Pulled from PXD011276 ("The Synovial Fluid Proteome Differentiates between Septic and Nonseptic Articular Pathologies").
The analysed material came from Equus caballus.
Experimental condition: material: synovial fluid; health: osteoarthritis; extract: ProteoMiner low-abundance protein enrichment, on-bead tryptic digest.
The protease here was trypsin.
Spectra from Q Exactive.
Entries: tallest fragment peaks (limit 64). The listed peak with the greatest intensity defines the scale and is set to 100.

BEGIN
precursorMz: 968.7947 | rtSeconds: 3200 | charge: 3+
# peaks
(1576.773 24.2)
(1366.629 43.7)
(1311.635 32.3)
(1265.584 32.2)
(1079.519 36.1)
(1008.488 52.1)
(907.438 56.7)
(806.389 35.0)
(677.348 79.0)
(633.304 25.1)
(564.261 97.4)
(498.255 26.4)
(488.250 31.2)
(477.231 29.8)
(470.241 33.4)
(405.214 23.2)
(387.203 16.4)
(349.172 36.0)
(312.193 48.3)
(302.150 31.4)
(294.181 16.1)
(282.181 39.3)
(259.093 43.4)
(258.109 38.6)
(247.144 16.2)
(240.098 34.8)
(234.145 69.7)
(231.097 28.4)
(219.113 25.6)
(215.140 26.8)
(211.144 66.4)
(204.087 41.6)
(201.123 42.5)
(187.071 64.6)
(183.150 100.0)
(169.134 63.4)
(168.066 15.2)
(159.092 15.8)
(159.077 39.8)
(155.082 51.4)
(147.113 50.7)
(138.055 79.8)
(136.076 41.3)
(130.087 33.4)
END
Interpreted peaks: 147.11 y(1); 234.15 y(2); 349.17 y(3); 477.23 y(4); 564.26 y(5); 677.35 y(6); 806.39 y(7); 907.44 y(8); 1008.49 y(9); 1079.52 y(10); 1265.58 y(12); 1366.63 y(13); 1576.77 y(15); 201.12 b(2); 130.09 y(1)-17; 282.18 b(3)-18; 159.08 TG internal; 183.15 PL-28 internal; 187.07 GE internal; 211.14 PL internal; 215.14 LT internal; 219.11 FA internal; 231.10 TE internal; 240.10 GEA-18 internal; 247.14 VF internal; 258.11 GEA internal; 294.18 PLT-18 internal; 312.19 PLT internal; 405.21 SVFA internal; 498.26 PLTGE internal; 136.08 immonium Y
Leading candidate: ISVFATYSSGEGEPLTGEATTELSQDSK - 99%
Molecular formula: C124H194N30O50; Calculated monoisotopic mass: 2903.3560 Da; Precursor error: +2.2 ppm; Share of listed intensity explained: 74%; Cleavages seen: 14 of 27; From protein: Collagen alpha-1(XII) chain (COL12A1, A0A3Q2HPX3); Measured neutral mass: 2903.362 Da; Residues the ladder does not order: I1-S2, V3-E13, P14-L15, G17-E18